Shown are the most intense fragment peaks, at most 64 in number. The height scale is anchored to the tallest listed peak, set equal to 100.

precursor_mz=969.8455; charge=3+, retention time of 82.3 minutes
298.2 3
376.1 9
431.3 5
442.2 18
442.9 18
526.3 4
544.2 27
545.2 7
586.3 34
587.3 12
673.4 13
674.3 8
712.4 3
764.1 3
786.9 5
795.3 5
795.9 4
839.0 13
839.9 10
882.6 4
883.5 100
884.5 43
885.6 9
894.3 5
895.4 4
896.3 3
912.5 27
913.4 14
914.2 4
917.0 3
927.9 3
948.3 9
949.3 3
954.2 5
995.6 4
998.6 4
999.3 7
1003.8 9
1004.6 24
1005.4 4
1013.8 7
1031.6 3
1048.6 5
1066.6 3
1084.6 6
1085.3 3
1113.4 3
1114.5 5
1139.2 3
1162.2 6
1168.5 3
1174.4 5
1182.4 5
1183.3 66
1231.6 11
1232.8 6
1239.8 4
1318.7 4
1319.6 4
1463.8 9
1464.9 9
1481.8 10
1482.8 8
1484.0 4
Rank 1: SDVEIPATVTAFSFEDDTVPLSPLK(+229.16)
Conf.: 99%
Elemental formula: C129[13C]4H208N27[15N]O44 | Protein match: Gamma-adducin (ADD3, Q9UEY8) | Protein positions: 402-426 | Taxon: Homo sapiens | Measured neutral mass: 2906.515 Da | Stretches of unproven order: S1-E4, P6-A7, T8-V9, F14-V19, P20-L21, P23-L24
Fragment ions:
y1	376.1
b4	431.3
y6(2+)	442.2
b5	544.2
b5 isotope	545.2
y3	586.3
y3 isotope	587.3
y4	673.4
y4 isotope	674.3
b7	712.4
y12(2+)	795.9
y13(2+)	839.0
y6	883.5
y6 isotope	884.5
b9-18	894.3
b9 or y14(2+)	912.5
y15(2+)	948.3
y16(2+)	998.6
b19-18(2+)	1003.8
b11	1084.6
b12	1231.6
b12 isotope	1232.8
b13	1318.7
b13 isotope	1319.6

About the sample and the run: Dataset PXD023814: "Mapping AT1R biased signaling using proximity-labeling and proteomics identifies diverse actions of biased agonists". The biological material was derived from Homo sapiens. Experimental condition: material: cells (streptavidin-enriched proximity-labeled proteins); genotype: doxycycline-inducible AT1R-APEX overexpression; extract: biotin-streptavidin enrichment; method: TMT multiplexed labeling, Orbitrap. The proteins had been digested by trypsin. The experiment used CID for fragmentation. Fragment m/z values are accurate only to about 0.5.